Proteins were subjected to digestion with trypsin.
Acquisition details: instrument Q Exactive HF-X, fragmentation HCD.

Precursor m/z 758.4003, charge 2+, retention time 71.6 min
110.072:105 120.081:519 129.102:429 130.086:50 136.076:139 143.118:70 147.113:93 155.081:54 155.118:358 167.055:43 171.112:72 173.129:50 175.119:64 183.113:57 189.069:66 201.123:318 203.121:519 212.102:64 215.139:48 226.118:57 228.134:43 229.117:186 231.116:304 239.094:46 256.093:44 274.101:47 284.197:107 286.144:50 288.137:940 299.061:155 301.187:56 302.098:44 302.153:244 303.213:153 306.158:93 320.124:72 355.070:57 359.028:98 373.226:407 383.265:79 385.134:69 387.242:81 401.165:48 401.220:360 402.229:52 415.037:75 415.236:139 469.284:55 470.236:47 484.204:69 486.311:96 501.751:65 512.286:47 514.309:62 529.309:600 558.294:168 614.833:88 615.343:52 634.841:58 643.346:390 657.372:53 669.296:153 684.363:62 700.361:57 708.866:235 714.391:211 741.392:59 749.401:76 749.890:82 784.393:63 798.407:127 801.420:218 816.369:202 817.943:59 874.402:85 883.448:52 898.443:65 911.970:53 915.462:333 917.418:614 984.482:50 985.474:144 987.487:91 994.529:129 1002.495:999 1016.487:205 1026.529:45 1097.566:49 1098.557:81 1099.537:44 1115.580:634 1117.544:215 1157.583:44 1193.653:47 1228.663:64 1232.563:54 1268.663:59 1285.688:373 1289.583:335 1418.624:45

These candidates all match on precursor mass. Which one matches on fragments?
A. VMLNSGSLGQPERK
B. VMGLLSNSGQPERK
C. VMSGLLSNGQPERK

Answer: B
Matched fragment ions of the b and y series: 10 for A, 21 for B and 11 for C.

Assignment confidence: 0.99
Explained peaks: y(9)+ 1002.50; b(3)+ 288.14; y(10)+ 1115.58; y(4)+ 529.31; a(2)+ 203.12; y(1)-H2O+ 129.10; a(4)+ 373.23; y(12)++ 643.35; y(12)+ 1285.69; b(4)+ 401.22; y(8)+ 915.46; internal-LS 201.12; b(2)+ 231.12; internal-MGL 302.15; y(13)++ 708.87; y(7)+ 801.42; y(6)+ 714.39; y(10)++ 558.29; y(2)+ 303.21; y(9)-NH3+ 985.47; internal-MGLL 415.24; internal-GLL 284.20; a(5)+ 486.31; y(1)+ 147.11; b(10)+ 987.49; y(11)++ 614.83; precursor-NH3++ 749.89; y(10)-NH3+ 1098.56; precursor-H2O++ 749.40; internal-GL 171.11; internal-GL-CO 143.12; internal-MG 189.07; y(9)++ 501.75; y(8)-NH3+ 898.44; y(11)+ 1228.66; b(5)+ 514.31; y(12)-NH3+ 1268.66; internal-QP 226.12; internal-LS-H2O 183.11; y(5)+ 657.37; y(9)-H2O+ 984.48; y(1)-NH3+ 130.09; internal-LS-CO 173.13; y(10)-H2O+ 1097.57; y(4)-NH3+ 512.29